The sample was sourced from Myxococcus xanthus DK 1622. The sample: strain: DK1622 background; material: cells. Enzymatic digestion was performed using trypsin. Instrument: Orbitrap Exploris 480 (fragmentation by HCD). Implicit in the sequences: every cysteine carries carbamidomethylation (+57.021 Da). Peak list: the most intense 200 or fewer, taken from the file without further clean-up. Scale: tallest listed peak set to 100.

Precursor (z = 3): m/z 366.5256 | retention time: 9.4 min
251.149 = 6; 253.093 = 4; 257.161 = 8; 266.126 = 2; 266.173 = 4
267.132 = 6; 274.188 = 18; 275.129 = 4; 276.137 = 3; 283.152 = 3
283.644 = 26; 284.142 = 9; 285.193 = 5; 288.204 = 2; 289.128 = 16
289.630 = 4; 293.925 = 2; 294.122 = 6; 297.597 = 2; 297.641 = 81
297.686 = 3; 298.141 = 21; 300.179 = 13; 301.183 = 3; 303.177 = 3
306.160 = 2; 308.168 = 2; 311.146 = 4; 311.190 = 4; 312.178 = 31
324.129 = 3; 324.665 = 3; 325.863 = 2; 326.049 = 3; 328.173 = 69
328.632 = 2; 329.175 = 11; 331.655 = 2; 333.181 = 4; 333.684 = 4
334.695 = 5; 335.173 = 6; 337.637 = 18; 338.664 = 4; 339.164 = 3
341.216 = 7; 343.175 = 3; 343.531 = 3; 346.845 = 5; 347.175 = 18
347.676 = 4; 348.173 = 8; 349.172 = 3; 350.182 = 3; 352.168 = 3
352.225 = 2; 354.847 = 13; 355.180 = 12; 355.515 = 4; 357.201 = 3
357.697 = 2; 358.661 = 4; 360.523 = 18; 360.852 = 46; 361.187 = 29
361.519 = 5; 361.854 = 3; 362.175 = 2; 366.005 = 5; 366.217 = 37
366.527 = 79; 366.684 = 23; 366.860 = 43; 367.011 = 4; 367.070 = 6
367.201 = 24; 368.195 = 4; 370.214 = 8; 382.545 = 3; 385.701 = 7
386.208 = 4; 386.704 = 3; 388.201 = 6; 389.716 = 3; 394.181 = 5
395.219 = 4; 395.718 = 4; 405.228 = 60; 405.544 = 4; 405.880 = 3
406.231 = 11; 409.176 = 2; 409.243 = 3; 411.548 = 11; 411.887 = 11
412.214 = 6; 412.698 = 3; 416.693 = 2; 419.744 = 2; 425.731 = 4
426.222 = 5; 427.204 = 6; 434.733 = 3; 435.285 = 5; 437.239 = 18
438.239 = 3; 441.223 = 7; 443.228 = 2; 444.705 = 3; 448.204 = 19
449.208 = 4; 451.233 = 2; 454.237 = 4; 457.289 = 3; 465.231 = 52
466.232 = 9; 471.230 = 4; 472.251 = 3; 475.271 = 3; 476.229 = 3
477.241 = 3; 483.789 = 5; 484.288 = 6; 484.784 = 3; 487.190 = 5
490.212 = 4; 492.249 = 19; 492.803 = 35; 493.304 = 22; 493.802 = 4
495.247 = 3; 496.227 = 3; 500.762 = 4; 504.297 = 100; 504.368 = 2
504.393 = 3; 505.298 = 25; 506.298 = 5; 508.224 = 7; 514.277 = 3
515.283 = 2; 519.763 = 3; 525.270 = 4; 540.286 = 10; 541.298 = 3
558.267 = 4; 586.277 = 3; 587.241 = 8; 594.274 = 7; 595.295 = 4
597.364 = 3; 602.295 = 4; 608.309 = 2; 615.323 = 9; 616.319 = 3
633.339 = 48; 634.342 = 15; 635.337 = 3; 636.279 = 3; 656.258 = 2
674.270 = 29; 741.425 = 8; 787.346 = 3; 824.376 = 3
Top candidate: RGNHEVMVR (near certain)
PTMs: none
Formula: C44H76N18O13S
Theoretical neutral mass: 1096.5560 Da
Error: -0.9 ppm
Precursor neutral mass: 1096.555 Da
Order taken from the database: G2-N3, V8-R9
Peak assignments:
m/z 257.16: y2-17
m/z 274.19: y2
m/z 289.13: b5-17(2+)
m/z 289.63: b5-17(2+) M+1
m/z 297.64: b5(2+)
m/z 298.14: b5(2+) M+1
m/z 300.18: a3
m/z 301.18: a3 M+1
m/z 308.17: y5-18(2+)
m/z 311.15: b3-17
m/z 328.17: b3
m/z 329.18: b3 M+1
m/z 338.66: b6-17(2+)
m/z 339.16: b6-17(2+) M+1
m/z 347.18: b6(2+)
m/z 347.68: b6(2+) M+1
m/z 360.52: precursor-18(3+)
m/z 360.85: precursor-17(3+)
m/z 361.19: precursor-17(3+) M+1
m/z 361.52: precursor-17(3+) M+2
m/z 361.85: precursor-17(3+) M+3
m/z 366.53: precursor(3+)
m/z 366.86: precursor(3+) M+1
m/z 385.70: y6(2+)
m/z 388.20: y3-17
m/z 405.23: y3
m/z 406.23: y3 M+1
m/z 412.70: b7(2+)
m/z 437.24: a4
m/z 438.24: a4 M+1
m/z 448.20: b4-17
m/z 449.21: b4-17 M+1
m/z 465.23: b4
m/z 466.23: b4 M+1
m/z 471.23: y8(2+)
m/z 504.30: y4
m/z 505.30: y4 M+1
m/z 506.30: y4 M+2
m/z 594.27: b5
m/z 615.32: y5-18
m/z 616.32: y5-17
m/z 633.34: y5
m/z 634.34: y5 M+1
m/z 824.38: b7
Likely interfering peptide: KM(ox)MTATLSCDHR/4 at m/z 367.42, with b2 276.14, y2 312.18, y3 427.20, b4 508.22, y5 674.27, y6 787.35